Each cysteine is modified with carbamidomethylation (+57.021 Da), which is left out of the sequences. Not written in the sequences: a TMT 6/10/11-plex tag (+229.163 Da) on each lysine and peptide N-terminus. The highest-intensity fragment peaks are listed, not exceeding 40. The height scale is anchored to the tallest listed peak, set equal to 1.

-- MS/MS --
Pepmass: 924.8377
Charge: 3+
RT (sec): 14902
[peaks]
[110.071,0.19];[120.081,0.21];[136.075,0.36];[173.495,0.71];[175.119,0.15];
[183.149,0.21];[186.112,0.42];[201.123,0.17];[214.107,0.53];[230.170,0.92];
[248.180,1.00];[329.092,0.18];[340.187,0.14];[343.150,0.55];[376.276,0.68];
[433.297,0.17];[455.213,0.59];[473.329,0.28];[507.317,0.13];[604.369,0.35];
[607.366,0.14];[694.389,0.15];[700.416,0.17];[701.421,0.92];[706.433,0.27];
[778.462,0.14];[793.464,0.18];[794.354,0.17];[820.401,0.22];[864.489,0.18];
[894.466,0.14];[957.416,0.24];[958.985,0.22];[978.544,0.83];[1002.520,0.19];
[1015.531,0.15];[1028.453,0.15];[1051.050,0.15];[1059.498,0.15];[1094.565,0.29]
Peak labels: 376.276 (y(1) +K); 507.317 (y(2) +M); 604.369 (y(3) +P); 701.421 (y(4) +P); 864.489 (y(5) +Y); 607.366 (b(3) +TYL); 706.433 (b(4) +V); 793.464 (b(5) +S); 978.544 (b(7) +GQ); 340.187 (PLE internal); 455.213 (PLED internal); 136.075 (Y immonium); 230.170 (whole tag)
Peptide candidates:
1) TYLVSGQPLEDIVTYYPPMK - 90%
Mods: only the fixed ones | Chemical formula: C124[13C]8H204N24[15N]2O36S | Monoisotopic mass: 2771.4861 Da | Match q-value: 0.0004 | Neutral mass: 2771.491 Da | Order not shown by the fragments: T1-L3, G6-Q7, P8-Y15

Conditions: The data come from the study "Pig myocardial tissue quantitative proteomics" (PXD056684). The sample originates from Sus scrofa domesticus. Conditions of this sample: strain: Large White; material: myocardial tissue. Cleaved with trypsin. The measurements used Orbitrap Fusion as the mass spectrometer and HCD for fragmentation.